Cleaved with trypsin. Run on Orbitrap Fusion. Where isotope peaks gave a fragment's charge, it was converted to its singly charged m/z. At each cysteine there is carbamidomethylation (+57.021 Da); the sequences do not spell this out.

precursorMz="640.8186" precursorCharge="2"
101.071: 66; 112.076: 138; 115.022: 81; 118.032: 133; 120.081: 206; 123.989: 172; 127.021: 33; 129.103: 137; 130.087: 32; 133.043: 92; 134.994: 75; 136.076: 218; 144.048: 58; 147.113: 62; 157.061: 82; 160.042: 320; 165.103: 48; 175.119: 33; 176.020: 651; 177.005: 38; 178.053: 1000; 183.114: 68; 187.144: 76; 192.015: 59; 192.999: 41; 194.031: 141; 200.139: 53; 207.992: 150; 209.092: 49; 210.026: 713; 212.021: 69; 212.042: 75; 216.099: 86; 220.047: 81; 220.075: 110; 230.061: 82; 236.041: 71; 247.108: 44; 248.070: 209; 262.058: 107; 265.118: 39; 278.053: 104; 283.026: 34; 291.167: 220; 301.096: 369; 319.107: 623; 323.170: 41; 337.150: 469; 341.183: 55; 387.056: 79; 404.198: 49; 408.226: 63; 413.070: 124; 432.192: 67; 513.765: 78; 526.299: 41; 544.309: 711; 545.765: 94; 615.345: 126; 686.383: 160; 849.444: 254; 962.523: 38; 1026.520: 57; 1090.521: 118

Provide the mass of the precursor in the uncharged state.
Multiplying (m/z − 1.00728) by 2 gives a neutral mass of 1279.623 Da.

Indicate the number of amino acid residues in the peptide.
13 residues in total.

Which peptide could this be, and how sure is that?
CSALYAAPGVSGK, 99%

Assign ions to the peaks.
y_1 +K at 147.113 | y_3 +SG at 291.167 | y_6 +PGV at 544.309 | y_7 +A at 615.345 | y_8 +A at 686.383 | y_9 +Y at 849.444 | y_10 +L at 962.523 | b_2 +CS at 248.070 | b_3 +A at 319.107 | b_4 +L at 432.192 | y_1-H2O at 129.103 | y_1-NH3 at 130.087 | y_6-H2O at 526.299 | b_2-H2O at 230.061 | b_3-H2O at 301.096 | a_1 at 133.043 | a_2 at 220.075 | a_4 at 404.198 | PGVS internal at 341.183 | imm Y at 136.076

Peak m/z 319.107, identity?
m/z 319.107 = b_3; the first 3 residues (CSA), charge 1+.

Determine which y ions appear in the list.
y1, y3, y6, y7, y8, y9 and y10.